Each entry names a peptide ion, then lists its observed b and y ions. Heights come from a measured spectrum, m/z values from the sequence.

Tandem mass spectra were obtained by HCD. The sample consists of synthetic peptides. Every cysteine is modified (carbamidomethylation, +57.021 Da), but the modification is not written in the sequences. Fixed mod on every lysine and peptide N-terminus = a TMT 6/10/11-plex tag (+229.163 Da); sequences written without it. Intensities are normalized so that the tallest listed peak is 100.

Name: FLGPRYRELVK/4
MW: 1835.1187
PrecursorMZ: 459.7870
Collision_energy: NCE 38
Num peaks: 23
238.176 1 y2++
373.892 11 b7+++
376.276 100 y1
377.239 61 b1
400.753 8 b5++
416.907 11 b8+++
430.601 3 y8+++
437.290 3 y5++
449.608 3 y9+++
454.601 5 b9+++
475.344 40 y2
482.284 3 b6++
487.303 8 y10+++
487.624 8 b10+++
490.323 17 b2
518.821 18 y6++
547.344 26 b3
560.335 80 b7++
588.428 6 y3
624.856 1 b8++
644.397 1 b4
717.471 4 y4
730.932 2 b10++

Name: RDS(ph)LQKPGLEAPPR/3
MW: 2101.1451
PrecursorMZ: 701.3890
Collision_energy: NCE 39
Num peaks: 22
175.119 38 y1
251.153 7 b2++
272.172 8 y2
334.652 2 b3++
369.224 38 y3
386.271 28 b1
418.735 5 y8++
440.262 100 y4
455.223 2 b5++
501.298 43 b2
569.304 10 y5
597.364 21 y9++
633.852 20 b6++
661.393 17 y10++
682.388 5 y6
717.935 25 y11++
739.410 7 y7
801.434 12 y12++
831.953 8 b10++
836.462 62 y8
909.439 2 b5
964.524 3 b13++

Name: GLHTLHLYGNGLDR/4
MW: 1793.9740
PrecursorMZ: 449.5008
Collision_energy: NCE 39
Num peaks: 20
175.119 100 y1
202.119 1 y3++
269.171 36 b3++
287.192 40 b1
290.146 41 y2
296.847 2 b6+++
319.695 49 b4++
376.237 9 b5++
400.276 59 b2
403.230 7 y3
444.766 17 b6++
460.251 23 y4
501.308 3 b7++
537.335 37 b3
574.294 9 y5
631.316 26 y6
638.382 46 b4
751.466 41 b5
794.379 10 y7
907.463 2 y8

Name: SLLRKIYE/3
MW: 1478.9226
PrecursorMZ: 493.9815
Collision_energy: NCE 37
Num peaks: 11
148.060 20 y1
311.124 52 y2
317.202 20 b1
350.239 32 b4++
430.286 100 b2
525.829 8 y6++
543.370 32 b3
582.371 20 y7++
585.410 5 b6++
699.471 10 b4
781.466 18 y4

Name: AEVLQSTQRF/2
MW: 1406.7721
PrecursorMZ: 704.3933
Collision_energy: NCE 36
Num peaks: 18
166.086 7 y1
301.207 31 b1
322.187 6 y2
430.250 84 b2
450.246 9 y3
529.318 100 b3
551.294 9 y4
621.854 32 b9++
638.326 21 y5
642.402 96 b4
766.384 22 y6
770.461 66 b5
857.493 31 b6
879.468 34 y7
958.541 13 b7
978.537 42 y8
1086.599 15 b8
1107.579 43 y9

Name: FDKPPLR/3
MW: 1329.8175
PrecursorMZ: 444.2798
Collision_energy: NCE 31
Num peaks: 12
175.119 82 y1
377.239 5 b1
385.256 2 y3
420.287 91 y5++
425.265 100 b3++
473.792 26 b4++
477.800 8 y6++
482.309 17 y4
492.266 46 b2
522.318 6 b5++
578.860 76 b6++
849.523 2 b3

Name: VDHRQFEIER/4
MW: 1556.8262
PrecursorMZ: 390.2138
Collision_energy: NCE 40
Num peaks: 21
175.119 72 y1
209.126 1 y3++
246.480 9 b4+++
289.166 11 b5+++
291.166 7 b3++
304.162 55 y2
329.239 22 b1
369.216 52 b4++
372.197 2 y8+++
381.203 1 b7+++
417.246 47 y3
433.246 21 b5++
444.266 100 b2
489.262 6 y7++
506.780 5 b6++
546.288 11 y4
557.791 8 y8++
571.301 6 b7++
581.324 7 b3
693.357 3 y5
821.415 2 y6

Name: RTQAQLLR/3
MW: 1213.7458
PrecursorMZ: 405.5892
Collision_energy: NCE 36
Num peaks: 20
175.119 100 y1
193.639 7 b1++
201.147 3 y3++
244.163 3 b2++
288.203 23 y2
308.192 7 b3++
343.711 7 b4++
386.271 2 b1
401.287 31 y3
407.740 82 b5++
464.282 25 b6++
487.319 23 b2
520.824 8 b7++
529.346 34 y4
600.383 20 y5
686.415 3 b4
728.441 6 y6
814.473 13 b5
829.489 10 y7
927.557 4 b6

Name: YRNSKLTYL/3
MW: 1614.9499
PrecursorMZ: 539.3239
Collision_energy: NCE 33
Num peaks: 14
132.102 42 y1
275.171 44 b2++
295.165 100 y2
332.192 27 b3++
375.708 13 b4++
393.234 7 b1
396.213 13 y3
534.319 49 y7++
554.337 13 b5++
610.879 24 b6++
612.369 13 y8++
661.403 38 b7++
742.935 16 b8++
953.587 7 y6